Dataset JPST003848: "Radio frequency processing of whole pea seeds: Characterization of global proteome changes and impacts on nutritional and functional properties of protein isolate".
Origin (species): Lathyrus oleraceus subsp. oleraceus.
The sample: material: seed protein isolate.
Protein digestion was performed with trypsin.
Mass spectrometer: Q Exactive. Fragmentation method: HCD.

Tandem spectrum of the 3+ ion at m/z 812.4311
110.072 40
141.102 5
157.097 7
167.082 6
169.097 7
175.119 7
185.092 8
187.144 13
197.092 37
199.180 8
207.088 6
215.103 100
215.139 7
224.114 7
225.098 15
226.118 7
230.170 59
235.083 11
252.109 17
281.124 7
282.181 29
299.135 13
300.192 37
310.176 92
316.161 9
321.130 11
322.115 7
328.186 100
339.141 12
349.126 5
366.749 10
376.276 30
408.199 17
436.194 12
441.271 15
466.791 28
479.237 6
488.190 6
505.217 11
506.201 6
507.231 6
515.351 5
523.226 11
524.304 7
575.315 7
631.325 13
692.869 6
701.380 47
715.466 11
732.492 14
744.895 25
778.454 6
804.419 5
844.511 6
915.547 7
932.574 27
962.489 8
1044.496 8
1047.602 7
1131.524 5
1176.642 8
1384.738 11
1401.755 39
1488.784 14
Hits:
1. [+42.0106]-ATLIAPSNHSPQEDAESLRK[+229.1629] (0.99)
Elemental formula: C101[13C]4H172N29[15N]O36; Theoretical neutral mass: 2434.2655 Da; Mass error: +2.4 ppm; Explained intensity: 88%; Measured neutral mass: 2434.271 Da; Residues the ladder does not order: A1-T2, P6-H9, P11-Q12, A15-E16, S17-R19
Interpreted peaks:
215.103: b2
328.186: b3
310.176: b3-H2O
230.170: whole tag
701.380: y10^2
110.072: immonium H
1401.755: y10
300.192: a3
197.092: b2-H2O
376.276: y1
282.181: int IAP
466.791: y6^2
932.574: y6
744.895: y11^2
252.109: int NH
441.271: b4
225.098: int HS
1488.784: y11
732.492: y4
187.144: int TL-CO
299.135: int PSN
436.194: int PSNH
339.141: int SNH
1384.738: y10-NH3
715.466: y4-NH3
321.130: int SNH-H2O
523.226: int PSNHS
366.749: y4^2
1176.642: y8
185.092: int PS
962.489: y15^2
915.547: y6-NH3
226.118: int PQ
281.124: int PSN-H2O
524.304: y7^2
215.139: int TL
1047.602: y7
157.097: int PS-CO
224.114: int NH-CO
169.097: int AP
167.082: int PS-H2O
844.511: y5-NH3
692.869: y10-NH3^2
207.088: int HS-H2O
141.102: int AP-CO
804.419: y12-H2O^2
515.351: y2-NH3